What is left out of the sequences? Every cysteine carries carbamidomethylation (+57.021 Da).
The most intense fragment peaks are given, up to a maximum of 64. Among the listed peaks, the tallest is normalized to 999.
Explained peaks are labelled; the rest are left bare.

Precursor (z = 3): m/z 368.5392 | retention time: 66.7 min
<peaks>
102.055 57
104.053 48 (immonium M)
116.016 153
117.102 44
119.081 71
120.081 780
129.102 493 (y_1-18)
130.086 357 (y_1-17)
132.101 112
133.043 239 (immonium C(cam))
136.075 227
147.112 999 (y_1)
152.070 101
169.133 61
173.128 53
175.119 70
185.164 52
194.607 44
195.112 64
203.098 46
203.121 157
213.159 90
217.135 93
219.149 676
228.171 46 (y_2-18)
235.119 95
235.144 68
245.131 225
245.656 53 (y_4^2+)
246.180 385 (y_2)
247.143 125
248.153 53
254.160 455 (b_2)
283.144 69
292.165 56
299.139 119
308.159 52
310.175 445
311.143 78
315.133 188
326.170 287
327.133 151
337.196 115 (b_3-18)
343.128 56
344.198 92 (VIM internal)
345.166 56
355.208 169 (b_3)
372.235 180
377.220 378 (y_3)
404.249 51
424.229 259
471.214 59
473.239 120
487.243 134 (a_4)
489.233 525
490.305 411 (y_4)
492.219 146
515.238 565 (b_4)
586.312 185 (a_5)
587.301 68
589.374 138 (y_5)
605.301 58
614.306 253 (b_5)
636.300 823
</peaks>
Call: RPTCVIMVK
Posterior probability: 99%
Mods: only the fixed ones | Formula: C47H86N14O12S2 | Monoisotopic mass: 1102.5991 Da | Mass error: -3.0 ppm | Bond coverage: 7 of 8 | Source protein: H/ACA ribonucleoprotein complex subunit 2 (NHP2, Q9NX24) | Order not fixed by the main ion series: R1-P2

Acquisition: The analysed material came from Homo sapiens. Sample conditions: material: cell line; strain: 59M. Cleaved with trypsin. Which fragmentation method? HCD.